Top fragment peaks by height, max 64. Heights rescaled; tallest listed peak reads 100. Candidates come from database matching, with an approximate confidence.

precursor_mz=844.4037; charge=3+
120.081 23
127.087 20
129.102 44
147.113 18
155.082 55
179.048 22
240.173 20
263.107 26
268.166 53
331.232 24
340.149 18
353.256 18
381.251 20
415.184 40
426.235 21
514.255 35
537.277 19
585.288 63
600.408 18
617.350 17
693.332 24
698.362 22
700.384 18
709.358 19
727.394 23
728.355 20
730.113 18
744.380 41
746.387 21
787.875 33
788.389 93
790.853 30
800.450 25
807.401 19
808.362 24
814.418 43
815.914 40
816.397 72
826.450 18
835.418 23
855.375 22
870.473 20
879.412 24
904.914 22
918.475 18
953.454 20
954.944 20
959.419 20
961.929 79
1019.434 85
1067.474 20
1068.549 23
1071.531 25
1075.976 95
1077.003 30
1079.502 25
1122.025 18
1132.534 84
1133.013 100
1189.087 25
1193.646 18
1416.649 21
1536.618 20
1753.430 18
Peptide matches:
* GPILLDNVEC(cam)RGQEAALSEC(cam)GSR: 90%
Elemental formula: C102H171N33O38S2
Bonds covered: 10 of 22
Observed mass: 2530.189 Da
Stretches of unproven order: G1-P2, C10-A15, L17-R23
Fragment ions: 808.362 -> y7, 879.412 -> y8, 790.853 -> y14++, 855.375 -> y15++, 904.914 -> y16++, 961.929 -> y17++, 1019.434 -> y18++, 1075.976 -> y19++, 1132.534 -> y20++, 1189.087 -> y21++, 155.082 -> b2, 268.166 -> b3, 381.251 -> b4, 1067.474 -> y19-NH3++, 127.087 -> a2, 240.173 -> a3, 353.256 -> a4

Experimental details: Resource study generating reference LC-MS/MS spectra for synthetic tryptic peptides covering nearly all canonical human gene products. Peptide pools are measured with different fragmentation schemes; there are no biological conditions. Ions fragmented via HCD. Material: synthetic peptides.